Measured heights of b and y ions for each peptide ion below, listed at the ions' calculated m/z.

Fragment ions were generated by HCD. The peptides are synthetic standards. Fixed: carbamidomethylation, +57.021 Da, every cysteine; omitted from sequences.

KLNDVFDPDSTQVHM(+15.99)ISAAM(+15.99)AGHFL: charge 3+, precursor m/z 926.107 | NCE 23
- (132.102, 5) y1
- (242.186, 9) b2
- (416.229, 8) y3
- (471.256, 17) b4
- (473.251, 7) y4
- (544.288, 8) y5
- (570.325, 17) b5
- (659.308, 23) y12^2
- (680.823, 7) b12^2
- (717.393, 11) b6
- (730.357, 7) b13^2
- (762.360, 7) y7
- (798.886, 13) b14^2
- (832.420, 53) b7
- (833.397, 81) y8
- (866.911, 23) y16^2
- (872.404, 35) b15^2
- (920.429, 100) y9
- (928.946, 16) b16^2
- (972.462, 8) b17^2
- (972.951, 76) y18^2
- (1030.464, 13) y19^2
- (1033.514, 8) y10
- (1044.500, 12) b9
- (1103.998, 30) y20^2
- (1152.535, 12) b21^2
- (1180.549, 9) y11

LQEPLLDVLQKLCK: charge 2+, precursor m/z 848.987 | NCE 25
- (147.113, 3) y1
- (242.150, 48) b2
- (307.143, 16) y2
- (371.193, 45) b3
- (420.228, 10) y3
- (468.245, 2) b4
- (548.323, 8) y4
- (558.826, 1) y9^2
- (581.329, 6) b5
- (615.368, 1) y10^2
- (663.894, 100) y11^2
- (676.381, 9) y5
- (694.413, 14) b6
- (695.919, 2) b12^2
- (728.416, 60) y12^2
- (775.934, 4) b13^2
- (789.465, 15) y6
- (792.445, 12) y13^2
- (809.440, 7) b7
- (888.534, 15) y7
- (908.509, 6) b8
- (1003.560, 27) y8
- (1021.593, 4) b9
- (1116.645, 14) y9
- (1149.651, 5) b10
- (1229.729, 4) y10
- (1277.746, 4) b11
- (1326.781, 78) y11
- (1390.830, 9) b12
- (1455.824, 29) y12
- (1550.861, 3) b13

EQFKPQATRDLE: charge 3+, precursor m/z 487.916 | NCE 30
- (148.060, 19) y1
- (258.108, 4) b2
- (261.145, 2) y2
- (352.682, 1) y6^2
- (376.171, 1) y3
- (416.712, 1) y7^2
- (465.238, 100) y8^2
- (465.738, 43) b8^2
- (529.285, 63) y9^2
- (532.273, 9) y4
- (533.272, 2) b4
- (602.820, 29) y10^2
- (633.320, 33) y5
- (657.844, 5) b11^2
- (666.849, 2) y11^2
- (704.357, 54) y6
- (832.416, 14) y7
- (929.469, 96) y8
- (930.468, 39) b8
- (1057.564, 1) y9

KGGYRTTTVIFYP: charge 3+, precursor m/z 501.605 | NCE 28
- (116.071, 100) y1
- (136.074, 63) immonium Y
- (279.134, 17) y2
- (433.230, 2) b8^2
- (482.764, 26) b9^2
- (539.306, 73) b10^2
- (612.840, 70) b11^2
- (663.357, 1) b6
- (694.372, 11) b12^2
- (865.453, 1) b8
- (964.521, 8) b9
- (1077.605, 11) b10
- (1224.674, 10) b11

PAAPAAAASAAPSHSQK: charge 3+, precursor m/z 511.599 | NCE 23
- (147.113, 1) y1
- (169.097, 18) b2
- (240.134, 27) b3
- (275.171, 1) y2
- (342.177, 19) y6^2
- (362.203, 3) y3
- (377.696, 10) y7^2
- (408.224, 1) b5
- (413.214, 5) y8^2
- (456.730, 14) y9^2
- (479.261, 7) b6
- (492.249, 8) y10^2
- (499.262, 1) y4
- (527.767, 2) y11^2
- (550.298, 15) b7
- (563.286, 2) y12^2
- (586.294, 4) y5
- (586.296, 4) b14^2
- (598.805, 2) y13^2
- (621.336, 9) b8
- (629.812, 1) b15^2
- (647.331, 69) y14^2
- (682.849, 58) y15^2
- (683.347, 100) y6
- (693.842, 3) b16^2
- (708.367, 4) b9
- (718.368, 24) y16^2
- (754.384, 24) y7
- (779.405, 6) b10
- (825.421, 11) y8
- (850.442, 4) b11
- (912.453, 11) y9
- (983.490, 3) y10

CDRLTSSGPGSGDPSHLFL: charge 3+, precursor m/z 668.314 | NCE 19
- (132.102, 27) y1
- (279.170, 14) y2
- (357.203, 12) y6^2
- (432.166, 4) b3
- (439.195, 16) b8^2
- (486.743, 7) y9^2
- (487.722, 9) b9^2
- (516.232, 42) b10^2
- (545.250, 4) b4
- (559.748, 50) b11^2
- (563.780, 100) y11^2
- (588.259, 17) b12^2
- (592.291, 31) y12^2
- (616.345, 5) y5
- (635.807, 18) y13^2
- (645.773, 47) b13^2
- (679.323, 8) y14^2
- (713.398, 57) y6
- (733.330, 13) b6
- (806.344, 12) b16^2
- (820.362, 30) b7
- (828.425, 18) y7
- (862.886, 38) b17^2
- (877.383, 87) b8
- (885.446, 55) y8
- (936.421, 57) b18^2
- (972.479, 20) y9
- (1029.500, 18) y10
- (1031.458, 9) b10
- (1126.553, 14) y11
- (1290.538, 6) b13
- (1387.591, 4) b14

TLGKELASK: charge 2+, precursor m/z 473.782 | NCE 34
- (147.113, 43) y1
- (215.139, 17) b2
- (234.145, 16) y2
- (305.182, 13) y3
- (366.716, 20) y7^2
- (418.266, 10) y4
- (423.258, 22) y8^2
- (529.298, 8) b5
- (547.309, 17) y5
- (642.382, 4) b6
- (675.404, 8) y6
- (732.425, 100) y7